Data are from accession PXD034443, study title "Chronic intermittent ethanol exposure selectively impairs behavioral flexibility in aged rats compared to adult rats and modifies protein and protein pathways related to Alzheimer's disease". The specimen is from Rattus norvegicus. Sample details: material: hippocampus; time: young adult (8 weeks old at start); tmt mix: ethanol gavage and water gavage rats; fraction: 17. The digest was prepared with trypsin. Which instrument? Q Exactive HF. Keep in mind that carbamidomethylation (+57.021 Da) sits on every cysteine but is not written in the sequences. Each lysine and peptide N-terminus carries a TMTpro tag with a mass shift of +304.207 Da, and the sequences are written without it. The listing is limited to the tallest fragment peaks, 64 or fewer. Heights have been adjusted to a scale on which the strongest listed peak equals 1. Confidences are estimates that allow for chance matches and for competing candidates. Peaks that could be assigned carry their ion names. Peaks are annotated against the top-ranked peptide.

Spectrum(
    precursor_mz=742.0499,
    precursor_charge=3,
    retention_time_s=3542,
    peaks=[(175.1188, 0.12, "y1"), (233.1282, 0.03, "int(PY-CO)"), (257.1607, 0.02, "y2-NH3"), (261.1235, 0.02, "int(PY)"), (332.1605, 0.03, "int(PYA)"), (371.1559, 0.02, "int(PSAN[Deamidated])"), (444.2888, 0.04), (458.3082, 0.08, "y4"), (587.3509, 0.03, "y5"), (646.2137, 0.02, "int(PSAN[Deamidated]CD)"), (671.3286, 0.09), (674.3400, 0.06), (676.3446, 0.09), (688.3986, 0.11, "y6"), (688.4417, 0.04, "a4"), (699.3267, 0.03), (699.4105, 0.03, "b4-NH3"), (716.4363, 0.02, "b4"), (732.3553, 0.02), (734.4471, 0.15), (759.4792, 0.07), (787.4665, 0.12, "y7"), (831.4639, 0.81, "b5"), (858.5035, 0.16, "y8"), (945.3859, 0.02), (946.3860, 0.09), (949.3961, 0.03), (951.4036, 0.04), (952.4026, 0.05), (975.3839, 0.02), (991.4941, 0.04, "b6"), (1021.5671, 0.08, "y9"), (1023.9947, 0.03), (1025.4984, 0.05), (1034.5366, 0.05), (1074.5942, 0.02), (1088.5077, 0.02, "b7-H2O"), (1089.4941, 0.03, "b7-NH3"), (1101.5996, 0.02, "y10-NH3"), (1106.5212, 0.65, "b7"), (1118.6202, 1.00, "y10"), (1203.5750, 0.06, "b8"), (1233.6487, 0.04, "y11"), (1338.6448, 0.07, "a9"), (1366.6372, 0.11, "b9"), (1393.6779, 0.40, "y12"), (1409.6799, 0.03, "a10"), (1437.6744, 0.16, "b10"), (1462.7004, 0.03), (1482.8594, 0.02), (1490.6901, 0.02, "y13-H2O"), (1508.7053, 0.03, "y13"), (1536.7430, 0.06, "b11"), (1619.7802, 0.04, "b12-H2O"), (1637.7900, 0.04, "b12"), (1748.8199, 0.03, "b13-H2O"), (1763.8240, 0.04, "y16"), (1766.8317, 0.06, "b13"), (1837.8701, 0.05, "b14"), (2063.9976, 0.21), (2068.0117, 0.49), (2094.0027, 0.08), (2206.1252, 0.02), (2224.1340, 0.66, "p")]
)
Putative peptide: RPSAN[Deamidated]CDPYAVTEAIVR
Reliability: very strong
Precursor mass error: +0.0 ppm; Measured neutral mass: 2223.128 Da; Residues whose order the peaks leave open: P2-A4, I15-V16